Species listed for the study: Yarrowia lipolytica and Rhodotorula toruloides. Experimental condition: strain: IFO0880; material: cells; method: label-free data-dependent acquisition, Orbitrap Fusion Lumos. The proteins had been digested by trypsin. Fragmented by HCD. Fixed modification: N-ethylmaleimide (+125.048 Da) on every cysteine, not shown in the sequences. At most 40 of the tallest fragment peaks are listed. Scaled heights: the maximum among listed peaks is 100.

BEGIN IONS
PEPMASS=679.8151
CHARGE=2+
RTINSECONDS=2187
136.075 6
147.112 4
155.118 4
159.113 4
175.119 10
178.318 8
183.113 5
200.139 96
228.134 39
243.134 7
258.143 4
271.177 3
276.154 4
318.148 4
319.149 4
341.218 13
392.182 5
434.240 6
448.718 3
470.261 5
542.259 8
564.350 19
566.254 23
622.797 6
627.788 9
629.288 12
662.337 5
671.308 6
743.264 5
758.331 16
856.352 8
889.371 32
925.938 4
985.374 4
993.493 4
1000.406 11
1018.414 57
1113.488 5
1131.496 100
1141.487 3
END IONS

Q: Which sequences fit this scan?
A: NILEMESHEEK
Reliability: high

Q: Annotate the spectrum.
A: [(147.112, "y1"), (200.139, "a2"), (228.134, "b2"), (243.134, "internal-LE"), (258.143, "y2-H2O"), (276.154, "y2"), (341.218, "b3"), (470.261, "b4"), (542.259, "y4"), (566.254, "y9++"), (622.797, "y10++"), (629.288, "y5"), (671.308, "precursor-NH3++"), (758.331, "y6"), (889.371, "y7"), (1000.406, "y8-H2O"), (1018.414, "y8"), (1113.488, "y9-H2O"), (1131.496, "y9")]

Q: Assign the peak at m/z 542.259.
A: m/z 542.259 is assigned as y4, that is, the last 4 residues (HEEK), charge 1+.